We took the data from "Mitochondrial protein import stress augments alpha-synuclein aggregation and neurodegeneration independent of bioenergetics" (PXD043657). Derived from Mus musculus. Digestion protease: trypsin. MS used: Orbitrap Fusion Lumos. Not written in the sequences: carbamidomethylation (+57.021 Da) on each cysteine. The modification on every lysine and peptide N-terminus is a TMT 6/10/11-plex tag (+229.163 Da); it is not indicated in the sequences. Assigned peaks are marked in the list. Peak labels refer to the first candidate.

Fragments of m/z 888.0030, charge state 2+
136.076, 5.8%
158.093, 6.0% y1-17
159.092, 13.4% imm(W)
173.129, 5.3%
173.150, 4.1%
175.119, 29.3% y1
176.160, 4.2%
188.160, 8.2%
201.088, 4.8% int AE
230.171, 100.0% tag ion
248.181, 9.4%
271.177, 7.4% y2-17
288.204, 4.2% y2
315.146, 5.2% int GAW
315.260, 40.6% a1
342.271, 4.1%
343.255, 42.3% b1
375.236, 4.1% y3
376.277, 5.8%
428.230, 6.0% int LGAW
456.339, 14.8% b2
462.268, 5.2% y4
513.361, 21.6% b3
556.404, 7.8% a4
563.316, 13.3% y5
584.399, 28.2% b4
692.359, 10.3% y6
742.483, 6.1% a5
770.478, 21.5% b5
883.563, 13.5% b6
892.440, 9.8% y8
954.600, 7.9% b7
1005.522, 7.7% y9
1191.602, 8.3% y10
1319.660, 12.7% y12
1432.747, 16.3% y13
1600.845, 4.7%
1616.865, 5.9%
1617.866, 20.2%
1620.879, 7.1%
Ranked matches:
1. ILGAWLAEETSSLR [99%]
Modifications: only the fixed ones
Molecular formula: C77[13C]4H132N19[15N]O24
Monoisotopic mass: 1773.9828 Da
Error: +4.9 ppm
Explained intensity: 85%
Bond coverage: 13 of 13
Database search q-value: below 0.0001
Protein match: Neurochondrin (Ncdn, Q9Z0E0)
Residues: 398-411
Species: Mus musculus
Order not fixed by the main ion series: none